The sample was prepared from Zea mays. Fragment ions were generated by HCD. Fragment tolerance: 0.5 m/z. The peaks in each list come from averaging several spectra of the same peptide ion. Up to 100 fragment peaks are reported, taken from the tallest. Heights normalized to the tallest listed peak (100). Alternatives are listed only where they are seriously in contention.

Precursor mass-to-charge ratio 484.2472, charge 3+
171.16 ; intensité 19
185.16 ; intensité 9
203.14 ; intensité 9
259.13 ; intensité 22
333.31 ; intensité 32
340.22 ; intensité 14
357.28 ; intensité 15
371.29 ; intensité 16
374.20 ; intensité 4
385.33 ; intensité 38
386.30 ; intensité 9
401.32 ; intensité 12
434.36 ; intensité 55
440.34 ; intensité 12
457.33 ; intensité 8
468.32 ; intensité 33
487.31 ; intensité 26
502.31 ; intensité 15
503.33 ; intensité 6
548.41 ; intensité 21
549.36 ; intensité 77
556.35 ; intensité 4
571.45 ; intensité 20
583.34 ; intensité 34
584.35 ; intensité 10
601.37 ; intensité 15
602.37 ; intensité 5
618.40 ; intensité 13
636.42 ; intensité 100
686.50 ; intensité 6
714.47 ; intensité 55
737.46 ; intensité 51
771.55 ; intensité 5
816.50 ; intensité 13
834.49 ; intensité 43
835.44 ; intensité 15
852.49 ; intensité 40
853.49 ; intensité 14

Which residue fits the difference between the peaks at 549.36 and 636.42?
The spacing comes out at 87.06. That corresponds to serine (S), residue mass 87.03.

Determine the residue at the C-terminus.
It is lysine (K).

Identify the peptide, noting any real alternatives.
KEEVLDTSDTVSK
Conf.: 0.99

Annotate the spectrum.
- y3, 333.31
- y4, 434.36
- b4-H2O, 468.32
- y5, 549.36
- a5, 571.45
- y6-H2O, 618.40
- y6, 636.42
- a6, 686.50
- b6, 714.47
- y7, 737.46
- y8, 852.49
- y8 isotope, 853.49

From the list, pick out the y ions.
y3, y4, y5, y6, y7 and y8.